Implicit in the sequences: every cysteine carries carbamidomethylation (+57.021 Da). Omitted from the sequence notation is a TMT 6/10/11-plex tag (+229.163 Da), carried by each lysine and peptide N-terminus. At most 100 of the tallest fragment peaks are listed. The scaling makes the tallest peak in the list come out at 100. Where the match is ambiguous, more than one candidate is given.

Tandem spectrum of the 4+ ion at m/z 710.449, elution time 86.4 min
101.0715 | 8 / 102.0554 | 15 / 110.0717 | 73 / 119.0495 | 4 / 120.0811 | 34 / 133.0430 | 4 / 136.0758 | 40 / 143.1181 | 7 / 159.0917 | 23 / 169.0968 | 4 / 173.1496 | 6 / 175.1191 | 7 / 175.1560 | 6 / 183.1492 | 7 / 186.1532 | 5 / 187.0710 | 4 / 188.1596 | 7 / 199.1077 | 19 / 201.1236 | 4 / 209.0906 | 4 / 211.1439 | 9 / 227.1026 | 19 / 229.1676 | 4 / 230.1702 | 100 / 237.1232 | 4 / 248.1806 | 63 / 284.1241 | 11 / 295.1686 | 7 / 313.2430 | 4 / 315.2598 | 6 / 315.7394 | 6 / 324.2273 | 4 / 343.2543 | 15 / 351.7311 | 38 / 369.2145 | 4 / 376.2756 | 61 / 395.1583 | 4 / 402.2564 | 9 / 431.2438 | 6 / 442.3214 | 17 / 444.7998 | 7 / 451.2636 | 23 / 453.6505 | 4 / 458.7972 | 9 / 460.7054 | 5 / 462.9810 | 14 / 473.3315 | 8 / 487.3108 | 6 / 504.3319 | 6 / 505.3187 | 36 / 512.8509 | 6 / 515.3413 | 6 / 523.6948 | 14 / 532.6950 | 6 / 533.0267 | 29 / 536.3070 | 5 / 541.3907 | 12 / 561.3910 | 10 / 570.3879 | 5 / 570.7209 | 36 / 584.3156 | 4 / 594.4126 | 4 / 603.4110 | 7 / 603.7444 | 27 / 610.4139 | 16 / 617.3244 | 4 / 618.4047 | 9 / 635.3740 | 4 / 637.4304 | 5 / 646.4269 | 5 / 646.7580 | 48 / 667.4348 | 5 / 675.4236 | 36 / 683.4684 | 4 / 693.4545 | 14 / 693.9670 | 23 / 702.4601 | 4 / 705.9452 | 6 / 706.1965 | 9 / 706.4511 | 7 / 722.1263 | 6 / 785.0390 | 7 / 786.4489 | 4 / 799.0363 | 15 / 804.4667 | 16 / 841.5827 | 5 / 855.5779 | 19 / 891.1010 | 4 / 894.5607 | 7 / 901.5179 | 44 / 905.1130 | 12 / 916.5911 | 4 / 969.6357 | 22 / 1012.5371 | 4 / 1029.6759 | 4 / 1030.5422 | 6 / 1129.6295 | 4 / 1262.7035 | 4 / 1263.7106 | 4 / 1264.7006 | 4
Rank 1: KDTIIKPLLVEPEGLEK, 0.99
PTMs: only the fixed ones
Formula: C120[13C]16H232N24[15N]4O35
Calculated monoisotopic mass: 2837.7653 Da
Intensity explained: 57%
Bonds covered: 14 of 16
Source protein: Alpha-2-macroglobulin (A2M, Q7SIH1)
What each peak is:
- 376.2756: y1 +K
- 505.3187: y2 +E
- 618.4047: y3 +L
- 675.4236: y4 +G
- 804.4667: y5 +E
- 901.5179: y6 +P
- 451.2636: y6 2+
- 1129.6295: y8 +VE
- 702.4601: b2 +KD
- 351.7311: b2 2+
- 402.2564: b3 2+ +T
- 916.5911: b4 +I
- 458.7972: b4 2+
- 1029.6759: b5 +I
- 515.3413: b5 2+
- 693.9670: b6 2+ +K
- 462.9810: b6 3+
- 799.0363: b8 2+ +PL
- 533.0267: b8 3+
- 855.5779: b9 2+ +L
- 570.7209: b9 3+
- 905.1130: b10 2+ +V
- 603.7444: b10 3+
- 969.6357: b11 2+ +E
- 646.7580: b11 3+
- 722.1263: b13 3+ +PE
- 487.3108: y2-H2O
- 786.4489: y5-H2O
- 705.9452: precursor-H2O 4+
- 706.1965: precursor-NH3 4+
- 183.1492: int(PL-CO)
- 187.0710: int(EG)
- 199.1077: int(EP-CO)
- 209.0906: int(EP-H2O)
- 211.1439: int(PL)
- 227.1026: int(EP)
- 284.1241: int(PEG)
- 324.2273: int(PLL)
- 102.0554: imm. E
- 230.1702: tag ion
- 706.4511: precursor-NH3 4+ M+1

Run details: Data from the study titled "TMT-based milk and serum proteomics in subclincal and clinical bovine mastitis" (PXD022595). The sample was prepared from Bos taurus. The sample: material: serum. The protease used was trypsin. Instrument = Q Exactive.